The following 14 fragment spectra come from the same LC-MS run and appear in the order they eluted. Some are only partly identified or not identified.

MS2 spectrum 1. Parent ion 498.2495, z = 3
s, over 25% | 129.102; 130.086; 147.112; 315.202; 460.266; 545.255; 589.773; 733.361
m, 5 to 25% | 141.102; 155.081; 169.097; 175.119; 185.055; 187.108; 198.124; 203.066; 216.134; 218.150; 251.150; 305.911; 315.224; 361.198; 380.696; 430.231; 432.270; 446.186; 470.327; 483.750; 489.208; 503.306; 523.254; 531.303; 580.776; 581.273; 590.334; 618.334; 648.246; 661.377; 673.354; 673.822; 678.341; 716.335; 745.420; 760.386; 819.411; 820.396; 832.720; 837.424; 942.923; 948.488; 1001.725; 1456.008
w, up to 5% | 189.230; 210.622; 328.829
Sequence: RGFVASDSKN[+0.9840]DPAK
Conf.: 98%
Other possibilities: none
What each peak is:
129.102 y(1)-H2O
130.086 y(1)-NH3
141.102 internal PA-CO
147.112 y(1)
169.097 internal PA
185.055 internal SD-H2O
198.124 internal SK-H2O
203.066 internal SD
216.134 internal SK
218.150 y(2)
315.202 y(3)
361.198 b(3)
380.696 y(7)++
430.231 y(4)
432.270 a(4)
446.186 internal DSKN[+0.9840]
460.266 b(4)
503.306 a(5)
523.254 b(10)-H2O++
531.303 b(5)
545.255 y(5)
589.773 b(11)++
618.334 b(6)
673.354 y(6)
673.822 b(13)++
716.335 b(7)-NH3
733.361 b(7)
760.386 y(7)
820.396 b(8)
948.488 b(9)

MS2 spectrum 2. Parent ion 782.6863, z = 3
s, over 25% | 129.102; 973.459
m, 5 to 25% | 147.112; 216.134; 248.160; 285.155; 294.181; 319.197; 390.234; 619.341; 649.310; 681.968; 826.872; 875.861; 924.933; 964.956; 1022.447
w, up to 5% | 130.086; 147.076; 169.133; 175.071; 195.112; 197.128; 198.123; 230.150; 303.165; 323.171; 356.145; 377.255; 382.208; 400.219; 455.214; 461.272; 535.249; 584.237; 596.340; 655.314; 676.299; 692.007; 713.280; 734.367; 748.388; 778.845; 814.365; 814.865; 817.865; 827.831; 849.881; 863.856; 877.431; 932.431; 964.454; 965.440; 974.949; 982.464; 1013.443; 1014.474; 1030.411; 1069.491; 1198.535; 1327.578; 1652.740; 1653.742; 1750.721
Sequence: SSKPPVPEEVEHS[+79.9663]EDSAAAATK
Conf.: 95%
Other possibilities: none
What each peak is:
129.102 y(1)-H2O
130.086 y(1)-NH3
147.076 a(2)
147.112 y(1)
169.133 internal PV-CO
175.071 b(2)
195.112 internal PP
197.128 internal PV
198.123 internal SK-H2O
216.134 internal SK
230.150 y(2)-H2O
248.160 y(2)
285.155 b(3)-H2O
294.181 internal PPV
303.165 b(3)
319.197 y(3)
356.145 internal PEE
382.208 b(4)-H2O
390.234 y(4)
400.219 b(4)
455.214 internal VPEE
461.272 y(5)
535.249 y(11)-H3PO4++
584.237 y(11)++
596.340 b(6)
619.341 y(7)
649.310 y(13)-H3PO4++
681.968 y(19)+++
734.367 y(8)
826.872 y(16)-H3PO4++
875.861 y(16)++
924.933 y(18)-H3PO4++
932.431 y(10)-H3PO4
965.440 b(19)-H3PO4++
973.459 y(19)-H3PO4++
1013.443 y(19)-H2O++
1022.447 y(19)++
1030.411 y(10)
1069.491 y(11)-H3PO4
1198.535 y(12)-H3PO4
1652.740 y(16)-H3PO4
1653.742 y(16)-H3PO4 M+1
1750.721 y(16)

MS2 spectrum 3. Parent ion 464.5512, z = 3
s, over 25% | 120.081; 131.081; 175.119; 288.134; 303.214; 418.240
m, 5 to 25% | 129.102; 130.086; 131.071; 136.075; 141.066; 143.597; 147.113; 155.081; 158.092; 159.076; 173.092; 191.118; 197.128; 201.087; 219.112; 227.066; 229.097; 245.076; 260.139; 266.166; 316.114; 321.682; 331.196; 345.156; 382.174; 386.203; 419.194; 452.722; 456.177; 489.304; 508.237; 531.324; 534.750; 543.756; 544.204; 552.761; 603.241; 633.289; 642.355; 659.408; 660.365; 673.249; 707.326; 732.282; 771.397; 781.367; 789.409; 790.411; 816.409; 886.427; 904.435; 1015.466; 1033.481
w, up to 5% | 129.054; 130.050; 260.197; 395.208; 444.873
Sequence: SAFAE[-18.0106]DEELDKR
Conf.: 75%
Other possibilities: S[-18.0106]AFAEDEELDKR, 10%
What each peak is (top candidate):
120.081 immonium F
131.081 a(2)
141.066 b(2)-H2O
143.597 y(2)-NH3++
158.092 y(1)-NH3
159.076 b(2)
175.119 y(1)
191.118 internal AF-CO
219.112 internal AF
227.066 internal E[-18.0106]D
245.076 internal DE
266.166 y(4)++
288.134 b(3)-H2O
303.214 y(2)
321.682 y(5)-H2O++
386.203 y(6)-H2O++
395.208 y(6)++
418.240 y(3)
452.722 y(7)++
508.237 y(8)++
531.324 y(4)
534.750 y(9)-H2O++
543.756 y(9)++
603.241 b(6)
642.355 y(5)-H2O
660.365 y(5)
732.282 b(7)
771.397 y(6)-H2O
789.409 y(6)
886.427 y(7)-H2O
904.435 y(7)
1015.466 y(8)

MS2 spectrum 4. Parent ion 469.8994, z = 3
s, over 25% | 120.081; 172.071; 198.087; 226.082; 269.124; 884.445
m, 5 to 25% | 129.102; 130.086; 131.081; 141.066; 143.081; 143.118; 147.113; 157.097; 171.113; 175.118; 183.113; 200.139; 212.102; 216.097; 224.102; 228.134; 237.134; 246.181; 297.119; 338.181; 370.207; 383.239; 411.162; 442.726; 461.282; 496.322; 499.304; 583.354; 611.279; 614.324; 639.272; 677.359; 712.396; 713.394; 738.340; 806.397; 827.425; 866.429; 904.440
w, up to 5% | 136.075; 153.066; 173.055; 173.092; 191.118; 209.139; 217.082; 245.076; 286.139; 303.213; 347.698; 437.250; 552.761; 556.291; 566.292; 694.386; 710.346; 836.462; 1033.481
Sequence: GD[-18.0106]AAGGLGDESLHVK
Conf.: 65%
Other possibilities: none
What each peak is:
129.102 y(1)-H2O
130.086 y(1)-NH3
143.081 internal AA
143.118 internal GL-CO
147.113 y(1)
171.113 internal GL
173.055 internal GD
198.087 a(3)
209.139 internal HV-CO
217.082 internal ES
226.082 b(3)
228.134 internal GGL
237.134 internal HV
245.076 internal DE
246.181 y(2)
269.124 a(4)
286.139 internal LGD
297.119 b(4)
338.181 internal SLH
347.698 y(6)-H2O++
383.239 y(3)
411.162 b(6)
437.250 internal SLHV
442.726 y(8)++
496.322 y(4)
556.291 y(11)++
583.354 y(5)
694.386 y(6)-H2O
712.396 y(6)
827.425 y(7)
866.429 y(8)-H2O
884.445 y(8)

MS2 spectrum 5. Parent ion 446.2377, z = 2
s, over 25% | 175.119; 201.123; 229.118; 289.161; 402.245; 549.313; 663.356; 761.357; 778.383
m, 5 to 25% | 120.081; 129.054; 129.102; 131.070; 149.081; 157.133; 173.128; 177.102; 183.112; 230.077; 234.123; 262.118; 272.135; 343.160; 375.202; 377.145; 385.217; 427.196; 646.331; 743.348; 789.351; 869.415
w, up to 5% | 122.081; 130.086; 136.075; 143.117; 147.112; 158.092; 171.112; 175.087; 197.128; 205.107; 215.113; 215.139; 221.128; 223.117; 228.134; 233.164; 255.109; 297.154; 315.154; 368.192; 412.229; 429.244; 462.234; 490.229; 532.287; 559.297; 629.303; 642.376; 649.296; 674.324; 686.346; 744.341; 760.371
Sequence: LDNFINR
Conf.: 99%
Other possibilities: none
What each peak is:
120.081 immonium F
158.092 y(1)-NH3
175.119 y(1)
201.123 a(2)
228.134 internal IN
229.118 b(2)
230.077 internal DN
234.123 internal NF-CO
262.118 internal NF
272.135 y(2)-NH3
289.161 y(2)
343.160 b(3)
375.202 internal NFI
377.145 internal DNF
385.217 y(3)-NH3
402.245 y(3)
462.234 a(4)
490.229 b(4)
532.287 y(4)-NH3
549.313 y(4)
646.331 y(5)-NH3
663.356 y(5)
760.371 y(6)-H2O
761.357 y(6)-NH3
778.383 y(6)

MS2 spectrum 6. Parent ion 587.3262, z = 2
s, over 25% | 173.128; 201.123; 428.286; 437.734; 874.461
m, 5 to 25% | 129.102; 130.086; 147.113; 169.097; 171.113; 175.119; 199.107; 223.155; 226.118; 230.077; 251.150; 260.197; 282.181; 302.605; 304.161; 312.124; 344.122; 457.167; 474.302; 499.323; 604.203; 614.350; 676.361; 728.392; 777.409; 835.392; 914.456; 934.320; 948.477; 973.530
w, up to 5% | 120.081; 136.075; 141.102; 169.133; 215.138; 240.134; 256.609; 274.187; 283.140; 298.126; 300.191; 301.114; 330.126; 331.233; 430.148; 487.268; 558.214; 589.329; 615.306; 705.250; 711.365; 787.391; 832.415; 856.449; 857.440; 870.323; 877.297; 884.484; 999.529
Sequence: TVVPTSDSLVR
Conf.: 99%
Other possibilities: none
What each peak is:
171.113 internal PT-CO
173.128 a(2)
175.119 y(1)
199.107 internal PT
201.123 b(2)
274.187 y(2)
282.181 b(3)-H2O
300.191 b(3)
437.734 y(8)++
474.302 y(4)
487.268 y(9)++
589.329 y(5)
676.361 y(6)
777.409 y(7)
856.449 y(8)-H2O
857.440 y(8)-NH3
874.461 y(8)
973.530 y(9)
999.529 b(10)

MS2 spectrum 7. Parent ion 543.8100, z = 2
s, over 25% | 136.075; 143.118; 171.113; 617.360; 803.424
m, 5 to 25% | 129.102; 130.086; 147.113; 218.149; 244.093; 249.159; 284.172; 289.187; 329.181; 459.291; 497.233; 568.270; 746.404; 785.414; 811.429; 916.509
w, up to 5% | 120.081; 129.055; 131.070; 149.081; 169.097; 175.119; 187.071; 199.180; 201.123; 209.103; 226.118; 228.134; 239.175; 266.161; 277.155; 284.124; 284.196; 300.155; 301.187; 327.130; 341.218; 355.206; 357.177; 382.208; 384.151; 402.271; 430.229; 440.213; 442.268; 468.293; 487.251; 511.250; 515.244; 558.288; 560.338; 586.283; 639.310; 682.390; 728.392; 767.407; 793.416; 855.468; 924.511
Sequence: GLIGEGTGIAAK
Conf.: 99%
Other possibilities: none
What each peak is:
129.102 y(1)-H2O
130.086 y(1)-NH3
143.118 a(2)
147.113 y(1)
171.113 b(2)
187.071 internal GE
201.123 y(2)-NH3
218.149 y(2)
244.093 internal GEG
284.196 b(3)
289.187 y(3)
300.155 internal IGE
329.181 internal GTGI
341.218 b(4)
357.177 internal IGEG
402.271 y(4)
442.268 y(5)-NH3
459.291 y(5)
560.338 y(6)
617.360 y(7)
728.392 y(8)-H2O
746.404 y(8)
785.414 y(9)-H2O
803.424 y(9)
916.509 y(10)

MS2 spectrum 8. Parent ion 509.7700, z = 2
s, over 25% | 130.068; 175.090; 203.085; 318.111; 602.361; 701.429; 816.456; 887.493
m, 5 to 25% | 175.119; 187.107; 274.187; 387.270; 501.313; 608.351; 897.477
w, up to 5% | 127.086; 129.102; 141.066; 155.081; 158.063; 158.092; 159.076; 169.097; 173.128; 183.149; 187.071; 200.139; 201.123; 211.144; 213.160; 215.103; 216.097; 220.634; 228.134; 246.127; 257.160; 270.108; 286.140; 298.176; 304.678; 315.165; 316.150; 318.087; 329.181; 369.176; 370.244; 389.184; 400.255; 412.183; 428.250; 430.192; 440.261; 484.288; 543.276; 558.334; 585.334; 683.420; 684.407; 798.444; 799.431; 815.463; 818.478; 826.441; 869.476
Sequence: MADVTNLVR
Conf.: 99%
Other possibilities: none
What each peak is:
158.092 y(1)-NH3
159.076 internal AD-CO
173.128 internal VT-CO
175.090 a(2)
175.119 y(1)
187.071 internal AD
187.107 internal DV-CO
200.139 internal NL-CO
201.123 internal VT
203.085 b(2)
213.160 internal LV
215.103 internal DV
216.097 internal TN
228.134 internal NL
257.160 y(2)-NH3
274.187 y(2)
286.140 internal ADV
315.165 internal VTN
316.150 internal DVT
318.111 b(3)
329.181 internal TNL
370.244 y(3)-NH3
387.270 y(3)
428.250 internal VTNL
430.192 internal DVTN
484.288 y(4)-NH3
501.313 y(4)
585.334 y(5)-NH3
602.361 y(5)
683.420 y(6)-H2O
684.407 y(6)-NH3
701.429 y(6)
798.444 y(7)-H2O
799.431 y(7)-NH3
816.456 y(7)
869.476 y(8)-H2O
887.493 y(8)

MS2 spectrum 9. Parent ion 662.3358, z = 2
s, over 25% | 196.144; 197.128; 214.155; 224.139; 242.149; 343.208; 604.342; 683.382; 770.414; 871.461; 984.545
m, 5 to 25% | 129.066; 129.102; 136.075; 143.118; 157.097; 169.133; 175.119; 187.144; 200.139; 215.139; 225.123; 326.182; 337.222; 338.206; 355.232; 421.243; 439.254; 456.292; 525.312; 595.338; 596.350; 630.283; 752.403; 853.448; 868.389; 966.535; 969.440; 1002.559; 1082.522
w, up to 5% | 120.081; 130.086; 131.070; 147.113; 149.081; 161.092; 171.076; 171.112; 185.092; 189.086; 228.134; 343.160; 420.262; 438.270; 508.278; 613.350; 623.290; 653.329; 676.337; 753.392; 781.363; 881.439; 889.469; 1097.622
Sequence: QILTSSAS[+79.9663]LPAR
Conf.: 99%
Other possibilities: none
What each peak is:
161.092 internal TS-CO
171.076 internal TS-H2O
175.119 y(1)
187.144 internal LT-CO
189.086 internal TS
197.128 internal LT-H2O
214.155 a(2)
215.139 internal LT
224.139 b(2)-H2O
225.123 b(2)-NH3
242.149 b(2)
326.182 y(3)-NH3
337.222 b(3)-H2O
338.206 b(3)-NH3
343.208 y(3)
355.232 b(3)
438.270 b(4)-H2O
439.254 b(4)-NH3
456.292 y(4)
596.350 y(6)-H3PO4
613.350 p-H3PO4++
623.290 y(5)
653.329 p-H2O++
781.363 y(7)
871.461 y(9)-H3PO4
969.440 y(9)
984.545 y(10)-H3PO4
1082.522 y(10)
1097.622 y(11)-H3PO4

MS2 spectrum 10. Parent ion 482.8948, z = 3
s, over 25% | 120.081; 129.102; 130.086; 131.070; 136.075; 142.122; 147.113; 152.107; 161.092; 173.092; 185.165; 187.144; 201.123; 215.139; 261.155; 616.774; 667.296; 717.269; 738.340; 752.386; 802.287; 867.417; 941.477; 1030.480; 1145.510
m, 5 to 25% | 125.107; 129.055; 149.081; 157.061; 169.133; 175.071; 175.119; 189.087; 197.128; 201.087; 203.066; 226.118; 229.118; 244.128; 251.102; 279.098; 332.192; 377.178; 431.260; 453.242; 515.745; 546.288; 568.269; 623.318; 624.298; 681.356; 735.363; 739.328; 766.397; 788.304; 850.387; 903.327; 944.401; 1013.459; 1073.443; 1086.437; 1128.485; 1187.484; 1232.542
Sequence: LTSDYDALDVANK plus a sodium ion in place of a proton (+21.982 Da), site not determined
Conf.: 90%
Other possibilities: none
What each peak is:
129.102 y(1)-H2O
130.086 y(1)-NH3
136.075 immonium Y
147.113 y(1)
161.092 internal TS-CO
175.071 internal SD-CO
187.144 a(2)
189.087 internal TS
197.128 b(2)-H2O
201.123 internal LD-CO
203.066 internal SD
215.139 b(2)
229.118 internal LD
244.128 y(2)-NH3
251.102 internal DY-CO
261.155 y(2)
279.098 internal DY
332.192 y(3)
431.260 y(4)
515.745 y(9)++
546.288 y(5)
616.774 y(11)++
667.296 y(12)++
717.269 b(6)
788.304 b(7)
850.387 y(8)-NH3
867.417 y(8)
1013.459 y(9)-NH3
1030.480 y(9)
1128.485 y(10)-NH3
1145.510 y(10)
1232.542 y(11)

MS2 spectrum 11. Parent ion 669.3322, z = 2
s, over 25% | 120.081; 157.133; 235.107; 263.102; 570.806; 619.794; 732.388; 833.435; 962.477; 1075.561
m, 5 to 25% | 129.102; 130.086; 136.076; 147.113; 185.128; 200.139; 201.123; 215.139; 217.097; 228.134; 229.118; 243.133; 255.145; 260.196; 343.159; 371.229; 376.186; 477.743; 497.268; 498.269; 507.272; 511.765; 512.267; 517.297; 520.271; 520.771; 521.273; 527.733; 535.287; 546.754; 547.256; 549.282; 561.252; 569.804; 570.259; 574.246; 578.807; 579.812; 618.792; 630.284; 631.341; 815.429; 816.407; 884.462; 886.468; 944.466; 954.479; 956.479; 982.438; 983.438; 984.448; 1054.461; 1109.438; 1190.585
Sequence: FDLETTNQELK
Conf.: 99%
Other possibilities: none
What each peak is:
120.081 immonium F
129.102 y(1)-H2O
130.086 y(1)-NH3
147.113 y(1)
201.123 internal DL-CO
215.139 internal LE-CO
229.118 internal DL
235.107 a(2)
243.133 internal LE
260.196 y(2)
263.102 b(2)
371.229 y(3)-H2O
376.186 b(3)
517.297 y(4)
631.341 y(5)
732.388 y(6)
815.429 y(7)-H2O
816.407 y(7)-NH3
833.435 y(7)
944.466 y(8)-H2O
962.477 y(8)
1075.561 y(9)
1190.585 y(10)

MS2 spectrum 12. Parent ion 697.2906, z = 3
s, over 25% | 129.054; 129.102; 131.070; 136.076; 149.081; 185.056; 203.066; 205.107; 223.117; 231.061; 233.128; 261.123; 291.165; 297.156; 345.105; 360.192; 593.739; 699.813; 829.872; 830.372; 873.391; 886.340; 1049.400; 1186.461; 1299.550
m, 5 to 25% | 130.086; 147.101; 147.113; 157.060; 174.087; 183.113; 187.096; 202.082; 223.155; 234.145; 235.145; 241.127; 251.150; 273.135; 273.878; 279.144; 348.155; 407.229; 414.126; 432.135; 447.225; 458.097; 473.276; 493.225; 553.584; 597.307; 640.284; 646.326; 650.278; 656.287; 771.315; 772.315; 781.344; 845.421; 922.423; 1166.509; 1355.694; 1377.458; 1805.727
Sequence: DDNSPYVLHYN[+0.9840]DYSDGSK
Conf.: 99%
Other possibilities: none
What each peak is:
129.102 y(1)-H2O
130.086 y(1)-NH3
136.076 immonium Y
147.113 y(1)
174.087 internal NS-CO
202.082 internal NS
203.066 a(2)
223.155 internal LH-CO
231.061 b(2)
233.128 internal PY-CO
234.145 y(2)
251.150 internal LH
261.123 internal PY
291.165 y(3)
345.105 b(3)
348.155 internal SPY
360.192 internal PYV
414.126 b(4)-H2O
432.135 b(4)
447.225 internal SPYV
473.276 internal PYVL
493.225 y(5)
593.739 y(10)++
650.278 y(11)++
656.287 y(6)
699.813 y(12)++
771.315 y(7)
781.344 y(13)++
829.872 y(14)++
830.372 y(14)++ M+1
873.391 y(15)++
886.340 y(8)
1049.400 y(9)
1186.461 y(10)
1299.550 y(11)

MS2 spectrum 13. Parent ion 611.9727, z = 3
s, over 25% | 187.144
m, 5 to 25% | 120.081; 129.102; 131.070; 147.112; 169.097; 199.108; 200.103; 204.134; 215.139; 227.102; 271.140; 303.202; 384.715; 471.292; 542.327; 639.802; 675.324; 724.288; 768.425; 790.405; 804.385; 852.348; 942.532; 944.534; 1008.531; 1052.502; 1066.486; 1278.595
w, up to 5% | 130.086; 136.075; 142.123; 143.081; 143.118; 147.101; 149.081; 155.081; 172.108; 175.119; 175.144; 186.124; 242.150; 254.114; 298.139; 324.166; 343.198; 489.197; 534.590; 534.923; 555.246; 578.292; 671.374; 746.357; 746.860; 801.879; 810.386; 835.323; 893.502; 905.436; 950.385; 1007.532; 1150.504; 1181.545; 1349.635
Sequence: TLQAAAPEFDPEAPAVGK, carrying a sodium ion in place of a proton (+21.982 Da) at an undetermined site
Conf.: 90%
Other possibilities: none
What each peak is:
120.081 immonium F
129.102 y(1)-H2O
130.086 y(1)-NH3
143.081 internal AA
147.112 y(1)
169.097 internal AP
172.108 internal QA-CO
186.124 y(2)-H2O
187.144 a(2)
199.108 internal PE-CO
200.103 internal QA
204.134 y(2)
215.139 b(2)
227.102 internal PE
242.150 internal LQ
271.140 internal QAA
298.139 internal APE
303.202 y(3)
343.198 b(3)
384.715 y(8)++
471.292 y(5)
542.327 y(6)
578.292 y(17)+++
639.802 y(12)++
671.374 y(7)
675.324 y(13)++
746.357 y(15)++
746.860 y(15)++ M+1
768.425 y(8)
801.879 y(16)-NH3++
810.386 y(16)++
905.436 y(9)
1052.502 y(10)
1066.486 b(10)
1181.545 y(11)
1278.595 y(12)
1349.635 y(13)

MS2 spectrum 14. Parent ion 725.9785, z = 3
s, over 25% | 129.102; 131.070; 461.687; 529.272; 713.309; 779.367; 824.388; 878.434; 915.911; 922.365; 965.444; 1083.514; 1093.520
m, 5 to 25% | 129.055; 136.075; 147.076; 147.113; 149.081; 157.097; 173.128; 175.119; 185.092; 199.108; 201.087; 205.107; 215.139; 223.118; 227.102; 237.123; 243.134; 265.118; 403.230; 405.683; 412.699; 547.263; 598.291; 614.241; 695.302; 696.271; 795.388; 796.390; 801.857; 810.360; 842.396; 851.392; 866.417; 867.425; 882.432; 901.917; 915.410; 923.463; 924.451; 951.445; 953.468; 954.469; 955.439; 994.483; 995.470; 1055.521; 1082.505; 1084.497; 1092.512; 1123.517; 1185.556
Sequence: VPSADQDPLAEMPES[+79.9663]PQER
Conf.: 98%
Other possibilities: none
What each peak is:
175.119 y(1)
412.699 y(7)-H3PO4++
461.687 y(7)++
529.272 y(4)
614.241 internal PSADQD
695.302 b(7)-H2O
696.271 y(5)
713.309 b(7)
810.360 b(8)
824.388 y(7)-H3PO4
922.365 y(7)
994.483 b(10)
1123.517 b(11)

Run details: Source organism: Marchantia polymorpha. Protease: trypsin. Data were collected with HCD fragmentation on Orbitrap Exploris 480.